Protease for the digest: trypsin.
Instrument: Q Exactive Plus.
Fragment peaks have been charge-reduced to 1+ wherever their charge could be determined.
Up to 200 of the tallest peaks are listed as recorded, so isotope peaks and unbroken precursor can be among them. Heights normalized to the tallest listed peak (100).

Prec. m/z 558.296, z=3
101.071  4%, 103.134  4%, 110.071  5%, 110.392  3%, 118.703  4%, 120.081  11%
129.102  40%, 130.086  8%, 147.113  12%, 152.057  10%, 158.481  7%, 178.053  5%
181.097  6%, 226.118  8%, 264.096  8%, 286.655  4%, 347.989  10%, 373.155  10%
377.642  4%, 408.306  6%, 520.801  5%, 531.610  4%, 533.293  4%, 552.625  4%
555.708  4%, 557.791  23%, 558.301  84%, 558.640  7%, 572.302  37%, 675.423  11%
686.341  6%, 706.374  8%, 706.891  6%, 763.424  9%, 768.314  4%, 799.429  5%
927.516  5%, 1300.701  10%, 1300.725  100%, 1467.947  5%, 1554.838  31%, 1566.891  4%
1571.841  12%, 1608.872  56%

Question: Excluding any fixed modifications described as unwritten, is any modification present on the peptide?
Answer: Yes, this peptide carries oxidation on M1.

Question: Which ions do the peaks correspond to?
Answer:
| m/z | ion |
|---|---|
| 147.113 | y1 |
| 572.302 | y6 |
| 286.655 | y6++ |
| 686.341 | y7 |
| 799.429 | y8 |
| 927.516 | y9 |
| 520.801 | y10++ |
| 1300.725 | y12 |
| 763.424 | y14++ |
| 373.155 | b3 |
| 129.102 | y1-H2O |
| 130.086 | y1-NH3 |
| 706.374 | y13-NH3++ |
| 181.097 | b2-CH4SO |
| 552.625 | parent-NH3+++ |
| 226.118 | int PQ |
| 101.071 | imm. Q |

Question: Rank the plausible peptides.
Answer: {"M[Oxidation]PQPYIKLNPADAAK": "very strong, 99%"}

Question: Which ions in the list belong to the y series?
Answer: y1, y6, y7, y8, y9, y10, y12 and y14.